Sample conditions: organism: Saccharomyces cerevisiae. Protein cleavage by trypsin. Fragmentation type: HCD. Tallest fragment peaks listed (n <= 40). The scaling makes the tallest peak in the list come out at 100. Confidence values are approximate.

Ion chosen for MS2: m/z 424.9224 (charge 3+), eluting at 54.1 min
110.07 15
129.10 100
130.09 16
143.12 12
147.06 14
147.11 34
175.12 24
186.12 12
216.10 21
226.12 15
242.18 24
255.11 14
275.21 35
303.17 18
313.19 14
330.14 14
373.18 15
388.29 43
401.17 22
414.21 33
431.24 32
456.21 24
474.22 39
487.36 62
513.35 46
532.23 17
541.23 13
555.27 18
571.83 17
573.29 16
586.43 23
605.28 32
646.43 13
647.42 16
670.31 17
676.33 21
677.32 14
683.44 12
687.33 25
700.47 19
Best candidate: DKETVNVVLKK, confident, 99%
PTMs: none | Molecular formula: C56H101N15O18 | Bonds covered: 7 of 10 | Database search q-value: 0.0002 | Precursor neutral mass: 1271.745 Da | Order taken from the database: D1-T4
Peaks accounted for:
- 129.10: y1-H2O
- 487.36: y4
- 388.29: y3
- 474.22: b4
- 275.21: y2
- 147.11: y1
- 687.33: b6
- 456.21: b4-H2O
- 242.18: int(LK)
- 586.43: y5
- 700.47: y6
- 555.27: b5-H2O
- 670.31: b6-NH3
- 573.29: b5
- 130.09: y1-NH3
- 226.12: b2-H2O
- 313.19: int(VNV)
- 683.44: y6-NH3